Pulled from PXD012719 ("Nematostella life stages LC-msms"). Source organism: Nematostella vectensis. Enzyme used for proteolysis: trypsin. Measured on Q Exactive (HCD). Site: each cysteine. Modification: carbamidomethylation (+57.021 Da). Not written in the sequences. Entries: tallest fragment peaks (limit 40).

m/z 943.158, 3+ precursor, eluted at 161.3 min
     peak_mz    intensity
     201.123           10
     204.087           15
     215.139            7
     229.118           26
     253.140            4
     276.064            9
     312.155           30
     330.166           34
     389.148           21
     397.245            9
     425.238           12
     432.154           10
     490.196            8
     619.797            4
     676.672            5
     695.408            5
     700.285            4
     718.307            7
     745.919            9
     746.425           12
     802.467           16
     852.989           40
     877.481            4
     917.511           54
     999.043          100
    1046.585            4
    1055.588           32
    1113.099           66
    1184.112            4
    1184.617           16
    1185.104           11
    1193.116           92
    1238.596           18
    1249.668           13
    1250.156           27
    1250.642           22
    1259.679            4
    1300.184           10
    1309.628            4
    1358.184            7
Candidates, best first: {"LDTLCDLYETLTITQAVIFANTRR": 0.90}
Mods: only the fixed ones | Intensity explained: 78% | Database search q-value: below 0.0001 | Observed mass: 2826.452 Da
Identified fragments: [(695.408, "y12^2"), (745.919, "y13^2"), (802.467, "y14^2"), (852.989, "y15^2"), (917.511, "y16^2"), (999.043, "y17^2"), (1055.588, "y18^2"), (1113.099, "y19^2"), (1193.116, "y20^2"), (1300.184, "y22^2"), (229.118, "b2"), (330.166, "b3"), (718.307, "b6"), (1259.679, "y11-NH3"), (1046.585, "y18-H2O^2"), (1184.112, "y20-H2O^2"), (312.155, "b3-H2O"), (425.238, "b4-H2O"), (201.123, "a2"), (215.139, "internal TL"), (276.064, "internal CD"), (389.148, "internal LCD"), (490.196, "internal DTLC"), (746.425, "y13^2 13C")]